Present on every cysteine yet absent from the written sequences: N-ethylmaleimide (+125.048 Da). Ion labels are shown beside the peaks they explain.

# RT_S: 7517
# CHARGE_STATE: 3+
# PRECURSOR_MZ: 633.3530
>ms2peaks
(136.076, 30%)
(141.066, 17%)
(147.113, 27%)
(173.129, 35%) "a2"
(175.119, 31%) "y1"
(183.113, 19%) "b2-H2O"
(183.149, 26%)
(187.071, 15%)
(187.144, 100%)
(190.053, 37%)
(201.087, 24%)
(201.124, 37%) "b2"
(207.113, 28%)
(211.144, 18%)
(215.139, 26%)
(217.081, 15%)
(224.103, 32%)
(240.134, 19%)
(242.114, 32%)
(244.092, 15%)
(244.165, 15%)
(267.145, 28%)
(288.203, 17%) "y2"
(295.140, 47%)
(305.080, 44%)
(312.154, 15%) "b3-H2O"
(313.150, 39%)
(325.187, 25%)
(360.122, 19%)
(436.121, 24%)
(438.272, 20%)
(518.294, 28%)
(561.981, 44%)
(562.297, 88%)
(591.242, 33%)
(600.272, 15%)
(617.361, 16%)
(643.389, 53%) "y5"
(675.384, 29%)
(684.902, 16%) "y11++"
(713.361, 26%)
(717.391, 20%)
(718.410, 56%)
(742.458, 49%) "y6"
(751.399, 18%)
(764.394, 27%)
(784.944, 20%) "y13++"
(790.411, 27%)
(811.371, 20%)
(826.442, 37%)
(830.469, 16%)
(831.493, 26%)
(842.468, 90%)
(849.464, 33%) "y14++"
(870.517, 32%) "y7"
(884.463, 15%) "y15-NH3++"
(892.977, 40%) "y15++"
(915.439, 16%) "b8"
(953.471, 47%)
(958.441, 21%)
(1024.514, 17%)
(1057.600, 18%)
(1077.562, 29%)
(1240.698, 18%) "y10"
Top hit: LSEAEKEQLQVNLQLR
Estimated confidence: very likely, 90%
PTMs: none
Elemental formula: C81H140N24O28
Theoretical neutral mass: 1897.0269 Da
Bond coverage: 11 of 15
Protein match: Golgi microtubule-associated protein, isoform D (Gmap, A0A4D6K5M0)
Residues: 404-419
Organism: Drosophila melanogaster
Residues the ladder does not order: A4-E5, E7-Q8, N12-Q14

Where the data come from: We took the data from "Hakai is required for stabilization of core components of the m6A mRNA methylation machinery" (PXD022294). Sample: Drosophila melanogaster. Sample details: strain: S2R+; material: cells; genotype: control knockdown (lacZ dsRNA). Peptides were produced with trypsin as the protease. Spectra were recorded on Q Exactive Plus using HCD fragmentation.